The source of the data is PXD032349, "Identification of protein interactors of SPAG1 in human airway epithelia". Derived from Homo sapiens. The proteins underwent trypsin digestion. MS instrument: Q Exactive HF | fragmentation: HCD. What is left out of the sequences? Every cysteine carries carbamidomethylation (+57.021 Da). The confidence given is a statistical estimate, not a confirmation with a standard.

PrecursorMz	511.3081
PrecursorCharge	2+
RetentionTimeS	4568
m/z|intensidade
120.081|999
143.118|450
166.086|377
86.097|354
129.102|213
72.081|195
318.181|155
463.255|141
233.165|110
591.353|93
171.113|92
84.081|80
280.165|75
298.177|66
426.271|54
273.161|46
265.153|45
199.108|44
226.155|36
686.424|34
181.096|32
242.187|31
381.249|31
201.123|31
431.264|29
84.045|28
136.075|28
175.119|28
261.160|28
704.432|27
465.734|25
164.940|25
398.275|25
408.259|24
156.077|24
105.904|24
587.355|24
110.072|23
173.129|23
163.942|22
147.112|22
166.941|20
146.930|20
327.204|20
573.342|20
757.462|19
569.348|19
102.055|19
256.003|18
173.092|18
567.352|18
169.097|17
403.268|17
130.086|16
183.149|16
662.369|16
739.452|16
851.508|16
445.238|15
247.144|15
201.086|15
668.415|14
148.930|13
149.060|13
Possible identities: {"GLFIKPTVF": "almost certain"}
Formula: C52H80N10O11 | Calculated mass: 1020.6008 Da | Matched intensity: 81% | Cleavages seen: 6 of 8 | Source protein: Retinaldehyde dehydrogenase 3 (ALDH1A3, P47895) | Protein's organism: Homo sapiens | Order taken from the database: G1-L2, P6-T7
Interpreted peaks: 120.081 is imm(F) | 143.118 is a2 | 166.086 is y1 | 86.097 is imm(L/I) | 72.081 is imm(V) | 318.181 is b3 | 463.255 is y4 | 233.165 is int(LF-28) | 591.353 is y5 | 171.113 is b2 | 84.081 is imm(K-17) | 280.165 is int(PTV-18) | 298.177 is int(PTV) | 426.271 is int(KPTV) | 265.153 is y2 | 199.108 is int(PT) | 226.155 is int(KP) | 686.424 is y6-18 | 181.096 is int(PT-18) | 242.187 is int(IK) | 201.123 is int(TV) | 431.264 is b4 | 261.160 is int(LF) | 704.432 is y6 | 173.129 is int(TV-28) | 327.204 is int(KPT) | 573.342 is y5-18 | 757.462 is b7 | 403.268 is a4 | 739.452 is b7-18 | 851.508 is y7 | 445.238 is y4-18 | 247.144 is y2-18